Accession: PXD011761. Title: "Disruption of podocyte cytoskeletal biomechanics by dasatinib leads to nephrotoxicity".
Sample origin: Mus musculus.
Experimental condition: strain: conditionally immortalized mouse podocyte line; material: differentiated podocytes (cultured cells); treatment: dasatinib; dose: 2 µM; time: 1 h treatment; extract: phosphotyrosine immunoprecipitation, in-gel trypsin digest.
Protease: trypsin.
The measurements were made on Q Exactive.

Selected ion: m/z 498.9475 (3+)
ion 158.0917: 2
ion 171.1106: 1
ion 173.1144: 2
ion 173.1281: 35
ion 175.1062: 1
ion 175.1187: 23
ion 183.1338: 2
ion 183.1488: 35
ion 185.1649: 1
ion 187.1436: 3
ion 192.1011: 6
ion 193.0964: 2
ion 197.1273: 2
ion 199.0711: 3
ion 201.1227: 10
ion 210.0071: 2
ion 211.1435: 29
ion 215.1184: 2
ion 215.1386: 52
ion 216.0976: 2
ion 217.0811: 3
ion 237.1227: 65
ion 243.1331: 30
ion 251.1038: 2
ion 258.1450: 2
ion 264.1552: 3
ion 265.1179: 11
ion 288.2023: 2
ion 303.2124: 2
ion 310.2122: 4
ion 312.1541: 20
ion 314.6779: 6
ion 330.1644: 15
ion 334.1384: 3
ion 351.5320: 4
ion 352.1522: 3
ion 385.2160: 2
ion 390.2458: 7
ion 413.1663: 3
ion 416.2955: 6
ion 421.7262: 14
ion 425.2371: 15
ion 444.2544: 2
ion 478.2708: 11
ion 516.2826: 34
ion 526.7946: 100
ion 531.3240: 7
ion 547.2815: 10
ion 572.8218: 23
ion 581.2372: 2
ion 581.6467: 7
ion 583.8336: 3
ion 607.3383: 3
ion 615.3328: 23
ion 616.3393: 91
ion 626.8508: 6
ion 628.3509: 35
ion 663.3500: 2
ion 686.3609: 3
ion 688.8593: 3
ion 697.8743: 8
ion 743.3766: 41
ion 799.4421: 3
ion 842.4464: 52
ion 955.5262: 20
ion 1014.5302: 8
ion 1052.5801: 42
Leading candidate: LESLPLVDTHSKR
Assignment confidence: 99%
Runners-up: nothing close
Modifications: none; Elemental formula: C65H111N19O21; Calculated mass: 1493.8202 Da; Error: +0.3 ppm; Explained intensity: 63%; Source protein: Vimentin (Vim, P20152); Organism: Mus musculus; Measured neutral mass: 1493.821 Da; Specificity: one end was not made by the enzyme; Residues whose order the peaks leave open: L1-E2
Interpreted peaks: y1-NH3 at 158.0917 | internal SL-CO at 173.1281 | y1 at 175.1187 | internal LP-CO at 183.1488 | internal ES-H2O at 199.0711 | internal SL at 201.1227 | internal LP at 211.1435 | a2 at 215.1386 | internal ES at 217.0811 | b2 at 243.1331 | y4++ at 264.1552 | y2 at 303.2124 | internal PLV at 310.2122 | b3-H2O at 312.1541 | y5++ at 314.6779 | b3 at 330.1644 | y3 at 390.2458 | y7++ at 421.7262 | b4-H2O at 425.2371 | y8++ at 478.2708 | y9++ at 526.7946 | y11++ at 626.8508 | y5 at 628.3509 | y6 at 743.3766 | y7 at 842.4464 | y8 at 955.5262 | y9 at 1052.5801